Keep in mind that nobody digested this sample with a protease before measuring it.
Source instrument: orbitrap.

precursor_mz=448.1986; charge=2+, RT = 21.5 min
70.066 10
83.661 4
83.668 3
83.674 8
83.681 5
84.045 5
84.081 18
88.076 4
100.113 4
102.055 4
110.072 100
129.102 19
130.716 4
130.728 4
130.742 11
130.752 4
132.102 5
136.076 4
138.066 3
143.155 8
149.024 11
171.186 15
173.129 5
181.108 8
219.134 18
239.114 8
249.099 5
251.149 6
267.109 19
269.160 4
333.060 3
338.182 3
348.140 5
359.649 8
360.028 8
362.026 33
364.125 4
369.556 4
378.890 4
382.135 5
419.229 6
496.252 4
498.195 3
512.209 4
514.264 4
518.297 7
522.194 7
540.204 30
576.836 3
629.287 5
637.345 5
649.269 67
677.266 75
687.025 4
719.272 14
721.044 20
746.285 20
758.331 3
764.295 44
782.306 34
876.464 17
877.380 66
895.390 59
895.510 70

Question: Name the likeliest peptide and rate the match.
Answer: HEDTGHSL (confident, 99%)

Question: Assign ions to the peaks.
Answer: [(132.102, "y1 +L"), (219.134, "y2 +S"), (514.264, "y5 +TGH"), (629.287, "y6 +D"), (758.331, "y7 +E"), (267.109, "b2 +HE"), (382.135, "b3 +D"), (540.204, "b5 +TG"), (677.266, "b6 +H"), (764.295, "b7 +S"), (338.182, "y3-H2O"), (496.252, "y5-H2O"), (249.099, "b2-H2O"), (364.125, "b3-H2O"), (522.194, "b5-H2O"), (746.285, "b7-H2O"), (239.114, "a2"), (512.209, "a5"), (649.269, "a6"), (895.390, "prec"), (84.045, "immonium E-H2O"), (102.055, "immonium E"), (110.072, "immonium H")]

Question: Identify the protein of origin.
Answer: Adenosine deaminase 2 (ADA2, Q9NZK5), residues 327 to 334.